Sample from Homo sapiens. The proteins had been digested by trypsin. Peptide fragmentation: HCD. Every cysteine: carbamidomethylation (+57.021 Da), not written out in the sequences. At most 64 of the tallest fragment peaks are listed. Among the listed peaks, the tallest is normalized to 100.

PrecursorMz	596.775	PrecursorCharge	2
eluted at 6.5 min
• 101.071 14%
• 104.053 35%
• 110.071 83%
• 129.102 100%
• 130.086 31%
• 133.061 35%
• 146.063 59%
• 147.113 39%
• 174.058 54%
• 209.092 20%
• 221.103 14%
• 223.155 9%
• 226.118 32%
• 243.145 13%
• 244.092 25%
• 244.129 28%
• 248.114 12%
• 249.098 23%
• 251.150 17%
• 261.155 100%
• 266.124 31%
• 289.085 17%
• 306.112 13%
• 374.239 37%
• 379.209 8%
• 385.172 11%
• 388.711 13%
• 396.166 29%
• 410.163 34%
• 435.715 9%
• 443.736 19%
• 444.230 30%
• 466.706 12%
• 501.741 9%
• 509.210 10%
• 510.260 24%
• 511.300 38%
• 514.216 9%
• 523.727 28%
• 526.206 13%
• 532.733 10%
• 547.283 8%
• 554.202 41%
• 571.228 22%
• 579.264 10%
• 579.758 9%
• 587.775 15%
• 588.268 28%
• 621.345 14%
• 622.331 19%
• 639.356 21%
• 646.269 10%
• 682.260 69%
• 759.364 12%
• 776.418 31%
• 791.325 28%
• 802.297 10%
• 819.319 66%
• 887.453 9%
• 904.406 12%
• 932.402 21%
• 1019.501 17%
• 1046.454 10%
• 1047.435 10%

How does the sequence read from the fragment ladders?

Neutral mass 1191.535 Da (precursor m/z 596.775, 2+).

y-ion ladder, read starting at the C-terminus, from H2O plus a proton (19.018):
y1 147.113: +128.095 = K
y2 261.155: +114.042 = N
y3 374.239: +113.084 = L/I
y4 511.300: +137.061 = H
y5 639.356: +128.056 = Q
y6 776.418: +137.062 = H
y8 1019.501: +243.083 = a gap that fits D + Q, or E + N, or G + W (order open)
Gap from the last y ion to MH+: 173.04 = M with the terminal +42.01

b ladder, starting at 1.007 for a proton, read from the N-terminus:
b1 174.058: +173.051 = M with the terminal +42.01
b2 289.085: +115.027 = D
b4 554.202: +265.117 = a gap that fits H + Q (order open)
b5 682.260: +128.058 = Q
b6 819.319: +137.059 = H
b7 932.402: +113.083 = L/I
b8 1046.454: +114.052 = N
From the last b ion to the whole peptide (MH+ - H2O): 128.08 = K

Joining the ladders at b 289.085 and y 776.418: 128.05 = Q

matched_peptide = (+42.01)-MDQHQHLNK; calculated_mass = 1191.545 Da. The masses do not tell L from I, so that choice is not read from the ladders.

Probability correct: 90%
Fragment annotation: {"y1-H2O+": 129.102, "y2+": 261.155, "immonium H": 110.071, "b5+": 682.260, "b6+": 819.319, "a1+": 146.063, "b1+": 174.058, "b4+": 554.202, "y1+": 147.113, "y4+": 511.300, "y3+": 374.239, "immonium M": 104.053, "b6++": 410.163, "y6+": 776.418, "y1-NH3+": 130.086, "internal-QH": 266.124, "y7-NH3++": 444.230, "a6+": 791.325, "b8++": 523.727, "y2-NH3+": 244.129, "precursor-NH3++": 588.268, "internal-DQ": 244.092, "y5+": 639.356, "b7+": 932.402, "y5-NH3+": 622.331, "b2+": 289.085, "y8+": 1019.501, "internal-HL": 251.150, "precursor-H2O++": 587.775, "immonium Q": 101.071, "y6++": 388.711, "a4+": 526.206, "y2-H2O+": 243.145, "b7++": 466.706, "a7+": 904.406, "b8+": 1046.454, "internal-DQHQ": 509.210, "b6-NH3+": 802.297, "y8-NH3++": 501.741, "internal-HL-CO": 223.155, "y7-NH3+": 887.453, "internal-QHL": 379.209}